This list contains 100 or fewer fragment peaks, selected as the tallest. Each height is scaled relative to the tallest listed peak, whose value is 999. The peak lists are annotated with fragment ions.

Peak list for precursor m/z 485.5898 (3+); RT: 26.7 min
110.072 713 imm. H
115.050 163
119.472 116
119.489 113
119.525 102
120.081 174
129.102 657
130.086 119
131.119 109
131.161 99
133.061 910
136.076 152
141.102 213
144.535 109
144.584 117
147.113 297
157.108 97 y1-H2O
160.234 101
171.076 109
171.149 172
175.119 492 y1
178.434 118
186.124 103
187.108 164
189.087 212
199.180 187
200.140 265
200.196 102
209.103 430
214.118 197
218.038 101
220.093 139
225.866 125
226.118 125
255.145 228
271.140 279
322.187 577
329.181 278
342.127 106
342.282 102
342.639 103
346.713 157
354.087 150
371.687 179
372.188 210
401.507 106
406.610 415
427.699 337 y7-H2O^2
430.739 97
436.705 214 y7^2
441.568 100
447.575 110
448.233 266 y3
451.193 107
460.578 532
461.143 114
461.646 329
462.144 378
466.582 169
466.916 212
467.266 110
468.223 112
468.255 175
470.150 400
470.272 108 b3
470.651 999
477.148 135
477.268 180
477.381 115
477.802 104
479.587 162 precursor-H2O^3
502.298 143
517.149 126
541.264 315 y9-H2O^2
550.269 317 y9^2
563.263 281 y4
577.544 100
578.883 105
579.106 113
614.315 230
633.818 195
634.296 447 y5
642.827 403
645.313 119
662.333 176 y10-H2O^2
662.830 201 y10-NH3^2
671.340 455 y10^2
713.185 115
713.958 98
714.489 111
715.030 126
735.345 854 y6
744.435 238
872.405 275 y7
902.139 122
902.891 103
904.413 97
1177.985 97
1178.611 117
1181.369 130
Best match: IK[GG]NLHTADC[Carbamidomethyl]LR (99%)
Calculated mass: 1453.7460 Da
Mass error: +1.1 ppm
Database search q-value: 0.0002
Protein match: asparagine synthase (glutamine-hydrolyzing) (A0A0F7SJB0)
Protein positions: 409-419
Organism: Phaffia rhodozyma
Order not shown by the fragments: C9-L10

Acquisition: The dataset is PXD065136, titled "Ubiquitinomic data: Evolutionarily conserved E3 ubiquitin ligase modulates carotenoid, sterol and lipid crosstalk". Taxonomy: Phaffia rhodozyma. Recorded for this sample: strain: CBS 6938; genotype: wild type; material: cells; time: 12 h culture; extract: K-ε-GG ubiquitin remnant peptide enrichment. Proteins were proteolysed with trypsin. Note that the data were acquired on Q Exactive HF-X with HCD fragmentation.